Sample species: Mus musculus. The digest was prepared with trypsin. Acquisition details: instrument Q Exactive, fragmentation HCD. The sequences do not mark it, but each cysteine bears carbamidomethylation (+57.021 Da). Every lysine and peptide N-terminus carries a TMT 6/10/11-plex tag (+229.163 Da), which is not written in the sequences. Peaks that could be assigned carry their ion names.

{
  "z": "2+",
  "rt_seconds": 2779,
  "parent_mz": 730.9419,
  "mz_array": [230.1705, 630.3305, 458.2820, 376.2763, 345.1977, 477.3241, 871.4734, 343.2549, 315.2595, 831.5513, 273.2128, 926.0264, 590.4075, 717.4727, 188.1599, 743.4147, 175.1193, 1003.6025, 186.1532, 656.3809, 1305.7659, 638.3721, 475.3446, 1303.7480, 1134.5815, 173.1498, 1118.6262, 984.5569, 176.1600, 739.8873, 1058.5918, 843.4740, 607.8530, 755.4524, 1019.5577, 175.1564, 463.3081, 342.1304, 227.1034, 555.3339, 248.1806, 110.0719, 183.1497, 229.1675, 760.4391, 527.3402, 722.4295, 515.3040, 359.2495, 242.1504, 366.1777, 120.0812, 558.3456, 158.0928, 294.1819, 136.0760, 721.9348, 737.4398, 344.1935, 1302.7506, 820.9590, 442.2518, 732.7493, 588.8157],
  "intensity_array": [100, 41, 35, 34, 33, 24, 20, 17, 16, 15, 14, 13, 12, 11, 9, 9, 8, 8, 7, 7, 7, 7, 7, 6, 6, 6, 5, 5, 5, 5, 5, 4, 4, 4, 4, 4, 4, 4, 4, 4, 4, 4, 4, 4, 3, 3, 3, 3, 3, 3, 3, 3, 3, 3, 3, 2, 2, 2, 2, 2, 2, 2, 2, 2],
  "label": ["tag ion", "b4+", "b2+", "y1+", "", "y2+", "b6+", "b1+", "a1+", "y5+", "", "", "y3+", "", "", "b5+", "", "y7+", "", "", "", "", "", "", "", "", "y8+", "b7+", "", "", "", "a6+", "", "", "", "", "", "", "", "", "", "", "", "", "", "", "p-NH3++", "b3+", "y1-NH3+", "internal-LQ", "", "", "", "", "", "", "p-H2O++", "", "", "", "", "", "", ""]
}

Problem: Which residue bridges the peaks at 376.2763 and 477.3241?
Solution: The separation is 101.0478, consistent with threonine (T) at residue mass 101.0477.

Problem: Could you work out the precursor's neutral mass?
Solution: Applying (m/z − 1.00728) × 2 yields 1459.869 Da.

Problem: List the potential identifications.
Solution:
  IN(+0.98)GDLQITK, probability 0.99

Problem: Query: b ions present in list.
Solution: b1, b2, b3, b4, b5, b6 and b7.

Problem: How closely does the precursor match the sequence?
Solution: Since the calculated m/z is 730.9399, the error works out to +2.8 ppm.